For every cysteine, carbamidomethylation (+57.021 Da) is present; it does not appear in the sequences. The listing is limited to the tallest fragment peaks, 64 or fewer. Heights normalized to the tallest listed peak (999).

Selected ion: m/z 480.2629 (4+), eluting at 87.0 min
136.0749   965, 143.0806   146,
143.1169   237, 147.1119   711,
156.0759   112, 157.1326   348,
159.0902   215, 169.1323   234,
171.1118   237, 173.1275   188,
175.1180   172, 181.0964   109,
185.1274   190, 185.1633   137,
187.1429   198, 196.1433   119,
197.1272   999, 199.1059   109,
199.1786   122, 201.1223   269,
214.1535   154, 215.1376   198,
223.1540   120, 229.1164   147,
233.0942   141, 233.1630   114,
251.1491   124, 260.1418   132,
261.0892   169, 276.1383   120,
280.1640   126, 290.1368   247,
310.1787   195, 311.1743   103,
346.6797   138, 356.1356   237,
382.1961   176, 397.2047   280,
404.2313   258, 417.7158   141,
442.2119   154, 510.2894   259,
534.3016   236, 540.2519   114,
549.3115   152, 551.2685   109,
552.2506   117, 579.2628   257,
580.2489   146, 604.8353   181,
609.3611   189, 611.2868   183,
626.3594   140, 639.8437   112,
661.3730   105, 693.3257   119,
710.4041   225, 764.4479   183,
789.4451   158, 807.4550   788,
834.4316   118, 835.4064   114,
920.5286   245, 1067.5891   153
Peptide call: QISMHIAAMKPTVLSYK
Reliability: 0.70
Alternatives: QLSMHIAAMKPTVLSYK (confidence 0.30)
Neutral mass: 1917.022 Da
Fragment annotation (best match): 136.0749 imm(Y); 143.0806 int. AA; 147.1119 y(1); 157.1326 int. IA-CO; 173.1275 int. IS-CO; 185.1274 int. IA; 199.1059 y(3)²⁺; 201.1223 int. IS; 214.1535 a(2); 223.1540 int. HI-CO; 251.1491 int. HI; 260.1418 int. MK; 290.1368 b(5)-H2O²⁺; 346.6797 b(6)-H2O²⁺; 356.1356 int. SMH; 382.1961 b(7)-H2O²⁺; 397.2047 y(3); 404.2313 y(7)²⁺; 417.7158 b(8)-H2O²⁺; 442.2119 b(4)-H2O; 510.2894 y(4); 579.2628 b(5)-H2O; 580.2489 b(5)-NH3; 604.8353 y(11)²⁺; 609.3611 y(5); 661.3730 y(12)²⁺; 710.4041 y(6); 789.4451 y(7)-H2O; 807.4550 y(7); 834.4316 b(8)-H2O; 835.4064 b(8)-NH3

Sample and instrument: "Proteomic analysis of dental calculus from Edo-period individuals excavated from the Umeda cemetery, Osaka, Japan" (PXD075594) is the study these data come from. The sample: organism: Homo sapiens; material: dental calculus (archaeological). The digesting enzyme was trypsin. Instrument: Q Exactive Plus, HCD.